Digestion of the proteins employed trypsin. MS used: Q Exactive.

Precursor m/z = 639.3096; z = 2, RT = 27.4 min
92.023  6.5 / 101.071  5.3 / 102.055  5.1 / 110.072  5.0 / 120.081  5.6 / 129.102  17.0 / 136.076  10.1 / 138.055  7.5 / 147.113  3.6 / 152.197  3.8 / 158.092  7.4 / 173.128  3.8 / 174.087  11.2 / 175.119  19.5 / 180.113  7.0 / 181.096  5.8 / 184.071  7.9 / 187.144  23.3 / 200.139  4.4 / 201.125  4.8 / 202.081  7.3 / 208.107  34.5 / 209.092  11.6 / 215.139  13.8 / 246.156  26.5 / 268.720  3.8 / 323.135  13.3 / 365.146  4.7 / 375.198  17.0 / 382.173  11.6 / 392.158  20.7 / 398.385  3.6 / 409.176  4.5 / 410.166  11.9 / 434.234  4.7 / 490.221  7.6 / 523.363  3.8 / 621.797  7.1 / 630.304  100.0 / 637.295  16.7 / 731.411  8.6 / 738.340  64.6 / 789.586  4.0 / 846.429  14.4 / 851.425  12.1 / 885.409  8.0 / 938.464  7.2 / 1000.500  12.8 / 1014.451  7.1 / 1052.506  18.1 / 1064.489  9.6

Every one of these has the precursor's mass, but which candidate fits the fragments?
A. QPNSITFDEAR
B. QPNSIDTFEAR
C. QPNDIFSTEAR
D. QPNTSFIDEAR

Candidate A: QPNSITFDEAR. Matching b and y ions: 9 for A, 7 for B, 5 for C and 6 for D.

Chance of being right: 0.99
Annotated peaks: 175.119 is y1, 246.156 is y2, 375.198 is y3, 490.221 is y4, 637.295 is y5, 738.340 is y6, 851.425 is y7, 938.464 is y8, 1052.506 is y9, 158.092 is y1-NH3, 208.107 is b2-H2O, 209.092 is b2-NH3, 323.135 is b3-NH3, 410.166 is b4-NH3, 885.409 is b8-H2O, 1014.451 is b9-H2O, 101.071 is a1, 630.304 is parent-H2O²⁺, 174.087 is internal NS-CO, 184.071 is internal NS-H2O, 187.144 is internal IT-CO, 202.081 is internal NS, 215.139 is internal IT, 102.055 is imm. E, 120.081 is imm. F